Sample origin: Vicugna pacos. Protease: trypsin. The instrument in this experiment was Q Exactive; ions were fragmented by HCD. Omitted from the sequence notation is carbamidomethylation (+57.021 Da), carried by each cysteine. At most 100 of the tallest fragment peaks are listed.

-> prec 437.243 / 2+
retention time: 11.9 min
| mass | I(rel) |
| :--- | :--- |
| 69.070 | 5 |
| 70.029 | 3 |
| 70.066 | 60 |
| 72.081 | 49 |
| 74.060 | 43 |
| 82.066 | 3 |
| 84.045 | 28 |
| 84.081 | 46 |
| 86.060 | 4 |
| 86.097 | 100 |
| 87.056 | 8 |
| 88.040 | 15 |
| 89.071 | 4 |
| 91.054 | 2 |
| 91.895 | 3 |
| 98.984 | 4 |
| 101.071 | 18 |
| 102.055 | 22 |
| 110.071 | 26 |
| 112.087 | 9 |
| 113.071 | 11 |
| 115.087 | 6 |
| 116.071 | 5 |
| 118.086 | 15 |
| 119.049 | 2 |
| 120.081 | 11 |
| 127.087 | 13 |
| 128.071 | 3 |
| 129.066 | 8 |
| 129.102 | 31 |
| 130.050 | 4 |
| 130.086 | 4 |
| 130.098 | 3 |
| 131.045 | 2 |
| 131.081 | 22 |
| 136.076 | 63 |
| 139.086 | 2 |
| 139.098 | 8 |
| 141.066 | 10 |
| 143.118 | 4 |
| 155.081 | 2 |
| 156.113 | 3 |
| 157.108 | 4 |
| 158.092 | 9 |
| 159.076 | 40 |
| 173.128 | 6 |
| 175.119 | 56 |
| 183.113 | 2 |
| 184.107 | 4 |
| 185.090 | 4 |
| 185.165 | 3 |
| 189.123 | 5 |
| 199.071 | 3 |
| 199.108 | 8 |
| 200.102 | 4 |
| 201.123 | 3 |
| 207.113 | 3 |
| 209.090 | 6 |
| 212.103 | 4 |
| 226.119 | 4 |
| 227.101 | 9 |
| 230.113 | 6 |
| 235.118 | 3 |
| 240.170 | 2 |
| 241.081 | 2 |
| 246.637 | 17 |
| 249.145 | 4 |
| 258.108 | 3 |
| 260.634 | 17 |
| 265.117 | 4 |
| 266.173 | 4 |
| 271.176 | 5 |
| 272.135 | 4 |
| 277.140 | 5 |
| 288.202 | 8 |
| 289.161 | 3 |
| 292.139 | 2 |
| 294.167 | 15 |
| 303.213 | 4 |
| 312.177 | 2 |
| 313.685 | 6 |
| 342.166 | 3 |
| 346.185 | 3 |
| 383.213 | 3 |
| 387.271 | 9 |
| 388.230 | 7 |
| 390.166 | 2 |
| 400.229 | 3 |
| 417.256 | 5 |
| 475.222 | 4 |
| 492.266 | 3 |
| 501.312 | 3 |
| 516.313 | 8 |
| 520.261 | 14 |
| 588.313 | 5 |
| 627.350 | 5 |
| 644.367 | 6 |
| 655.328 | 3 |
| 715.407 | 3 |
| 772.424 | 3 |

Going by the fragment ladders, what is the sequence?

The precursor ion at m/z 437.243 carries charge 2+, so its neutral mass is 872.471 Da.

Starting from water plus a proton (19.018), the y series reads from the C-terminus:
y1 175.119: +156.101 = R
y2 288.202: +113.083 = L/I
y3 387.271: +99.069 = V
y4 516.313: +129.042 = E
y5 644.367: +128.054 = Q
y6 715.407: +71.040 = A
y7 772.424: +57.017 = G
Delta mass, final y ion to intact peptide (MH+): 101.05 = T

Beginning at a proton (1.007), read the b ions from the N-terminus:
b2 159.076: +158.069 = a gap that may be A + S, or G + T (this step gives no order)
b3 230.113: +71.037 = A

TGAQEVLR, calculated mass 872.472 Da, is the peptide that was matched. Telling L from I takes more than these masses.

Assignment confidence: near certain
Peak labels:
imm(V): 72.08
a1: 74.06
imm(E-H2O): 84.05
imm(L/I): 86.10
imm(Q): 101.07
imm(E): 102.06
imm(R-NH3): 112.09
a2: 131.08
b2-H2O: 141.07
y1-H2O: 157.11
y1-NH3: 158.09
b2: 159.08
y1: 175.12
b3-H2O: 212.10
b3: 230.11
y2-NH3: 271.18
y2: 288.20
y5-H2O²⁺: 313.69
y3: 387.27
y4: 516.31
y5-NH3: 627.35
y5: 644.37
y6: 715.41
y7: 772.42